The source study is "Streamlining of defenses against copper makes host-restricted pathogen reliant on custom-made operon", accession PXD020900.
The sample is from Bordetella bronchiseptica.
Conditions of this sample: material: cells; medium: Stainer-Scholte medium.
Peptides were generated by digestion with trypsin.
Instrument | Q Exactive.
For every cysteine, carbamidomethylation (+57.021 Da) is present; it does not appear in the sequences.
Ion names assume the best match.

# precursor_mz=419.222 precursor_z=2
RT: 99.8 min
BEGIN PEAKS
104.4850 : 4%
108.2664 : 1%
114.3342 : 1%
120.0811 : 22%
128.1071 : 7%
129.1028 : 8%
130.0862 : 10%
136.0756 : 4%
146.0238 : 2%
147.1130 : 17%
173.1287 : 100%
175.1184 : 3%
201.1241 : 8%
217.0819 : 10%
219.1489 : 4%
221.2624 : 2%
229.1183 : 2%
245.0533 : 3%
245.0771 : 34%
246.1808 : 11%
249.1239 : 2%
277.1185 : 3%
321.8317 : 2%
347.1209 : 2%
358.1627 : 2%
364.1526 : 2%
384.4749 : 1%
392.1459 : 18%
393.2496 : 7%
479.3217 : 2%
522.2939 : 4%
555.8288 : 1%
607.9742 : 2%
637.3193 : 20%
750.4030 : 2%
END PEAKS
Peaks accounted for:
y1 +K: 147.1130
y2 +V: 246.1808
y3 +F: 393.2496
y4 +E: 522.2939
y5 +D: 637.3193
y6 +L: 750.4030
b2 +SL: 201.1241
y1-H2O: 129.1028
y1-NH3: 130.0862
a2: 173.1287
internal DE-CO: 217.0819
internal LD: 229.1183
internal DE: 245.0771
internal EF-CO: 249.1239
internal EF: 277.1185
internal LDE: 358.1627
internal DEF: 392.1459
imm. F: 120.0811
Proposed peptides:
- SLDEFVK	99%
Modifications: none; Formula: C38H60N8O13; Share of listed intensity explained: 87%; Bond coverage: 6 of 6; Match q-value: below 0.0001; Species: Bordetella bronchiseptica